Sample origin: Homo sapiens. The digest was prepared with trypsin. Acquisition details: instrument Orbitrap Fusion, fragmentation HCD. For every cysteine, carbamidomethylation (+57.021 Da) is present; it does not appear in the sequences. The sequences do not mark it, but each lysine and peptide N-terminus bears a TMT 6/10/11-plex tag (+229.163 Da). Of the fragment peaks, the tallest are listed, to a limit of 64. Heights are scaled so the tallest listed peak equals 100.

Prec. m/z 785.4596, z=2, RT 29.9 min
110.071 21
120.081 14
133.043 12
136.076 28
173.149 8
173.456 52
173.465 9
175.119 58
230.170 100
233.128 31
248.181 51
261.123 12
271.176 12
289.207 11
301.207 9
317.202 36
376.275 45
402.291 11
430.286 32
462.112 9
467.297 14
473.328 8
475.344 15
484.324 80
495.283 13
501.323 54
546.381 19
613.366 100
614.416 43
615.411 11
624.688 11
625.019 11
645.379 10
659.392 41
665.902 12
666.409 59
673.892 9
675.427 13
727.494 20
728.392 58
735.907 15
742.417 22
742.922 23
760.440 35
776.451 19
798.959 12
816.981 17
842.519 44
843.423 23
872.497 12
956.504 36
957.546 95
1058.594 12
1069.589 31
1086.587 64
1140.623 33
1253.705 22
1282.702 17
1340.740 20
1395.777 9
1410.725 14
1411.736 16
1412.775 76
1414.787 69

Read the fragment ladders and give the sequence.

For the precursor at m/z 785.4596 in charge state 2+, the neutral mass is 1568.905 Da.

For the y series, read from the C-terminus and start from water plus a proton (19.018):
y1 175.119: +156.101 = R
y? 484.324: +309.205 = a gap of unknown composition
y? 613.366: +129.042 = E
y? 728.392: +115.026 = D
y? 843.423: +115.031 = D
y? 956.504: +113.081 = L/I
y? 1069.589: +113.085 = L/I
y? 1140.623: +71.034 = A
y? 1253.705: +113.082 = L/I
End of the y ladder to MH+: 316.21 = S with the terminal +229.16

We read the b series from the N-terminus, starting from a proton (1.007):
b1 317.202: +316.195 = S with the terminal +229.16
b2 430.286: +113.084 = L/I
b3 501.323: +71.037 = A
b5 727.494: +226.171 = a mass that would fit L/I + L/I
b6 842.519: +115.025 = D
b7 957.546: +115.027 = D
b8 1086.587: +129.041 = E
b10 1282.702: +196.115 = a gap that could be P + V
Step from the last b ion to MH+ less water: 269.20 = a gap that could be L/I + R

Given the precursor mass, the b ion at 1282.702 and the y ion at 175.119 break bonds that are 113.10 apart: L/I

Sequence with mass gaps: SLALLDDE[196.115 Da]LR. Read L as L or I.

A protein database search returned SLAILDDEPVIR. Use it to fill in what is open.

PV accounts for the 196.115 gap (calc. 196.121).
Its calculated mass is 1568.898 Da, and the precursor gives 1568.905.

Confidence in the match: confident
Assigned peaks:
175.119  y1
230.170  tag ion
271.176  y2-NH3
289.207  a1
317.202  b1
402.291  a2
430.286  b2
467.297  y4-NH3
473.328  a3
484.324  y4
501.323  b3
613.366  y5
727.494  b5
728.392  y6
776.451  precursor-H2O(2+)
842.519  b6
843.423  y7
956.504  y8
957.546  b7
1058.594  a8
1069.589  y9
1086.587  b8
1140.623  y10
1253.705  y11
1282.702  b10